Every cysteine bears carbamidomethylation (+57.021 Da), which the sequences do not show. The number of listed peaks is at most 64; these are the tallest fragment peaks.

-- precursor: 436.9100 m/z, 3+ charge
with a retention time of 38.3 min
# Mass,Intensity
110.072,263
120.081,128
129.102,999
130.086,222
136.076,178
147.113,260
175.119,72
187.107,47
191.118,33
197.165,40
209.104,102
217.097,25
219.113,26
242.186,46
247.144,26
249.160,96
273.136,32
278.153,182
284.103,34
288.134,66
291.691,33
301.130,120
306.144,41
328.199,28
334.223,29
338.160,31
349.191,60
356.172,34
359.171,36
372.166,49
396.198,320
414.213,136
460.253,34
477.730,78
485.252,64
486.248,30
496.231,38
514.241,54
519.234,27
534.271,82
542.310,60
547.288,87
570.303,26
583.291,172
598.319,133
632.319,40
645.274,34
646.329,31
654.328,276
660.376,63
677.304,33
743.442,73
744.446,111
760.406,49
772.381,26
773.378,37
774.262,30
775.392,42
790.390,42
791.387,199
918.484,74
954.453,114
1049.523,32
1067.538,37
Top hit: LKLYHAFSAMK - 99%
PTMs: none; Elemental formula: C62H97N15O14S; Monoisotopic mass: 1307.7060 Da; Matched intensity: 77%; Protein's organism: Homo sapiens; Measured neutral mass: 1307.708 Da
Assignments: 129.102 y1-H2O, 396.198 y7^2+, 654.328 y6, 110.072 imm. H, 147.113 y1, 130.086 y1-NH3, 791.387 y7, 278.153 y2, 136.076 imm. Y, 583.291 y5, 414.213 int(LYH), 598.319 y10^2+, 120.081 imm. F, 301.130 int(YH), 954.453 y8, 209.104 int(HA), 534.271 y9^2+, 477.730 y8^2+, 288.134 int(AFS-H2O), 485.252 int(LYHA), 542.310 int(KLYH), 349.191 y3, 372.166 int(YHA), 242.186 b2, 306.144 int(AFS), 1067.538 y9, 773.378 y7-H2O, 356.172 int(HAF), 191.118 int(AF-CO), 1049.523 y9-H2O, 273.136 int(YH-CO), 328.199 b5^2+, 519.234 int(YHAF), 219.113 int(AF)

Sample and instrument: Sample species: Homo sapiens. Fragmentation was done with HCD.